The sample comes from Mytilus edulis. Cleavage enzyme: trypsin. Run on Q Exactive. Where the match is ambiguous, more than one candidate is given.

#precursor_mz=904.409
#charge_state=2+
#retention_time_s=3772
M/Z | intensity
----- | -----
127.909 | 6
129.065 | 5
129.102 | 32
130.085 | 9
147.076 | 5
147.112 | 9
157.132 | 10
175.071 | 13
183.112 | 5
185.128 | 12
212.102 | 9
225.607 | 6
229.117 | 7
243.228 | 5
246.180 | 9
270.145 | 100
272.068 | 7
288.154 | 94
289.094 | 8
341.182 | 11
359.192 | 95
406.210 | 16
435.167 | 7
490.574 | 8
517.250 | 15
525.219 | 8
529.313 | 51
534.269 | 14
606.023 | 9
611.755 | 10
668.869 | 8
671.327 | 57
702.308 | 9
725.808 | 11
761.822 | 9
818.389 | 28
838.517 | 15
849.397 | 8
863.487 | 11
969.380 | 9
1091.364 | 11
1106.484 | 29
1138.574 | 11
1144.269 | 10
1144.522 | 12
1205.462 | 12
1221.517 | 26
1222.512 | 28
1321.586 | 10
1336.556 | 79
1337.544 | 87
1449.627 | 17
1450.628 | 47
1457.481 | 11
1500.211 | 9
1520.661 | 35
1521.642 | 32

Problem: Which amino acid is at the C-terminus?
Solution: It is lysine (K).

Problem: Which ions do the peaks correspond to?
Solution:
- 129.10: y1-H2O
- 130.09: y1-NH3
- 147.08: a2
- 147.11: y1
- 157.13: internal IA-CO
- 175.07: b2
- 185.13: internal IA
- 229.12: internal ID
- 246.18: y2
- 270.15: b3-H2O
- 288.15: b3
- 289.09: internal C(+57.02)Q
- 341.18: b4-H2O
- 359.19: b4
- 406.21: y3
- 517.25: y4-NH3
- 525.22: internal HQC(+57.02)V
- 534.27: y4
- 671.33: y5
- 818.39: y6
- 1106.48: y8
- 1221.52: y9
- 1222.51: y9 13C
- 1449.63: y11
- 1520.66: y12

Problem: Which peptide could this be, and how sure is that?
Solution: SSIAIDDC(+57.02)QFHQC(+57.02)VK [99%]

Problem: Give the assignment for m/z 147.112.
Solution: For m/z 147.112, the assignment is y1: the last residue (K), charge 1+.

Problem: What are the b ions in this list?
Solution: b2, b3 and b4.